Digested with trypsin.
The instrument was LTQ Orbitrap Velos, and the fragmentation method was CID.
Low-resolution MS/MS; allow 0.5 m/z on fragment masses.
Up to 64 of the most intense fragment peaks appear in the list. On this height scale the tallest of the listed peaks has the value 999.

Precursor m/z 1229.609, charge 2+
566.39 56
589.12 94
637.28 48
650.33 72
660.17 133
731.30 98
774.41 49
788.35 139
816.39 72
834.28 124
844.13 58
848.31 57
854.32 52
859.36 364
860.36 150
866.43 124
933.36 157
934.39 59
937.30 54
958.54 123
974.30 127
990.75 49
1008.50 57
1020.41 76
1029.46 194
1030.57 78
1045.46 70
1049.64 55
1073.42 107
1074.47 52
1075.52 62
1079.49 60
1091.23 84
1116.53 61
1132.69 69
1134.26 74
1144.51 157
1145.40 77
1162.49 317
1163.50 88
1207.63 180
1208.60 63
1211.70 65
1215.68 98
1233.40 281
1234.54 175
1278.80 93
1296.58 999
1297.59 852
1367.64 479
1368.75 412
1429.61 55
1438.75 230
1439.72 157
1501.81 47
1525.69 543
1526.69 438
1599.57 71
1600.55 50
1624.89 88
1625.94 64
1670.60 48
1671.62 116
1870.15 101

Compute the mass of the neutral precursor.
2457.203 Da, obtained as 2 × (m/z − 1.00728).

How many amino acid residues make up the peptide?
Residues: 27.

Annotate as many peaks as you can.
* 589.12 = y(7)
* 660.17 = y(8)
* 731.30 = y(9)
* 788.35 = y(10)
* 859.36 = y(11)
* 958.54 = y(12)
* 1029.46 = y(13)
* 1296.58 = y(16)
* 1367.64 = y(17)
* 1438.75 = y(18)
* 1525.69 = y(19)
* 1624.89 = y(20)
* 1008.50 = y(23)++
* 834.28 = b(7)
* 933.36 = b(8)
* 1020.41 = b(9)
* 1091.23 = b(10)
* 1162.49 = b(11)
* 1233.40 = b(12)
* 1429.61 = b(14)
* 1207.63 = y(15)-H2O
* 816.39 = b(7)-H2O
* 1073.42 = b(10)-H2O
* 1144.51 = b(11)-H2O
* 860.36 = y(11) M+1
* 934.39 = b(8) M+1
* 1030.57 = y(13) M+1
* 1074.47 = b(10)-H2O M+1
* 1163.50 = b(11) M+1
* 1234.54 = b(12) M+1
* 1297.59 = y(16) M+1
* 1368.75 = y(17) M+1
* 1439.72 = y(18) M+1
* 1526.69 = y(19) M+1
* 1625.94 = y(20) M+1

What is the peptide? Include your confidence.
* AIEEEFDVSAAAPVAVAGAAGGDAAAK (confidence 0.99)

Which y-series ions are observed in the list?
y7, y8, y9, y10, y11, y12, y13, y16, y17, y18, y19, y20 and y23.

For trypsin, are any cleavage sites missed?
Missed sites: 0.

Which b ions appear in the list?
b7, b8, b9, b10, b11, b12 and b14.